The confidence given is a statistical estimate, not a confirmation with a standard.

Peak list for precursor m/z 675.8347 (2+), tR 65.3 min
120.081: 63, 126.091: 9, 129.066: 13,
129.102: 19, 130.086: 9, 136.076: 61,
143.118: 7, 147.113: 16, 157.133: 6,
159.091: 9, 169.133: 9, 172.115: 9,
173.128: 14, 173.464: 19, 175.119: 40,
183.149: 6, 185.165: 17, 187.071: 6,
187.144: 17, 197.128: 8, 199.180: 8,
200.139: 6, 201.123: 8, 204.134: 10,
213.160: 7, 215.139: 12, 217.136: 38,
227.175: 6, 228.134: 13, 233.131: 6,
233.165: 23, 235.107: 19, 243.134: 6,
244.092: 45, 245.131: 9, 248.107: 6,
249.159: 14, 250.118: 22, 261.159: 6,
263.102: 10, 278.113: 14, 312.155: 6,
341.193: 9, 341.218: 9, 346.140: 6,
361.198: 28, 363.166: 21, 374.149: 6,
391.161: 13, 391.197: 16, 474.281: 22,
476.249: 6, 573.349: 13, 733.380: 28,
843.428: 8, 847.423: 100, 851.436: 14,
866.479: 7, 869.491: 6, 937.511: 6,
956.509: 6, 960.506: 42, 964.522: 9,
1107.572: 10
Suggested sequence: GADFINC[+57.0215]VIWR, very high
Mods: carbamidomethylation on C7 | Monoisotopic mass: 1349.6550 Da | Share of listed intensity explained: 54% | Observed mass: 1349.655 Da | Stretches of unproven order: G1-A2
Annotation: 847.423 = y6 | 120.081 = imm. F | 244.092 = b3 | 960.506 = y7 | 175.119 = y1 | 361.198 = y2 | 733.380 = y5 | 233.165 = int FI-CO | 474.281 = y3 | 363.166 = a4 | 235.107 = int DF-CO | 185.165 = int VI-CO | 129.066 = b2 | 573.349 = y4 | 228.134 = int IN | 391.161 = b4 | 1107.572 = y8 | 263.102 = int DF | 159.091 = imm. W | 213.160 = int VI | 374.149 = int NC[+57.0215]V | 261.159 = int FI | 200.139 = int IN-CO | 187.071 = int AD

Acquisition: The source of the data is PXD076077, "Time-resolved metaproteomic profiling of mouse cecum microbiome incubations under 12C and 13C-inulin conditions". The protein sample was treated with trypsin for digestion. These are HCD spectra acquired on Orbitrap Fusion.